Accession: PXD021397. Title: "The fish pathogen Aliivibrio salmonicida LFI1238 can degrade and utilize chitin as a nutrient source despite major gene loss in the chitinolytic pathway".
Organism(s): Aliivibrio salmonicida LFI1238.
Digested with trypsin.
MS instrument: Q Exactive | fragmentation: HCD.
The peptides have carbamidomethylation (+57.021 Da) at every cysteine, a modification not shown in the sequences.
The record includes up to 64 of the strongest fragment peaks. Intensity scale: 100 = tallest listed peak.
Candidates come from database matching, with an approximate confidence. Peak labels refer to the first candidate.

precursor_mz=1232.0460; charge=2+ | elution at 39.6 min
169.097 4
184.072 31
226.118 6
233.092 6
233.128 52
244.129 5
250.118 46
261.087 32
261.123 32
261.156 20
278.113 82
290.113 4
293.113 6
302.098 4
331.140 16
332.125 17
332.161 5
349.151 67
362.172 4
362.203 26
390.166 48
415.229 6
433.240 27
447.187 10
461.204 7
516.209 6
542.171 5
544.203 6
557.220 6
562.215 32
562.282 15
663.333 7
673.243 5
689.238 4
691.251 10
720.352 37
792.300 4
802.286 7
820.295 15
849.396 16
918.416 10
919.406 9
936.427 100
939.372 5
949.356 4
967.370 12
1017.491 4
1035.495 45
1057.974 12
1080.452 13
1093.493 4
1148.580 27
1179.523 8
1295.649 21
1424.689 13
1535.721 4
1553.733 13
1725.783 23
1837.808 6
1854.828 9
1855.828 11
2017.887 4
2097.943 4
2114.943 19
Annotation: y_2 +NK 261.156; y_3 +T 362.203; y_4 +A 433.240; y_5 +E 562.282; y_6 +T 663.333; y_7 +G 720.352; y_8 +E 849.396; y_9 +S 936.427; y_10 +V 1035.495; y_11 +L 1148.580; y_12 +F 1295.649; y_13 +E 1424.689; y_14 +E 1553.733; y_16 +GD 1725.783; y_17 +E 1854.828; y_18 +Y 2017.887; y_19 +P 2114.943; y_19++ 1057.974; y_20++ +A 1093.493; b_2 +NY 278.113; b_3 +A 349.151; y_2-NH3 244.129; y_4-H2O 415.229; y_9-H2O 918.416; y_9-NH3 919.406; y_10-H2O 1017.491; y_14-H2O 1535.721; y_17-NH3 1837.808; b_2-NH3 261.087; b_3-H2O 331.140; b_3-NH3 332.125; a_2 250.118; internal AP 169.097; internal PY-CO 233.128; internal PY 261.123; internal YE 293.113; internal EGD 302.098; internal YAP 332.161; internal PYE 390.166; internal PYEG 447.187; internal APYE 461.204; internal PYEGD 562.215; y_17 iso1 1855.828
Rank 1: NYAPYEGDEEFLVSEGTEATNK
Conf.: very strong
Modified residues: none | Elemental formula: C107H155N25O42 | Bond coverage: 18 of 21 | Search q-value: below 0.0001 | Order not fixed by the main ion series: N1-Y2, G7-D8, N21-K22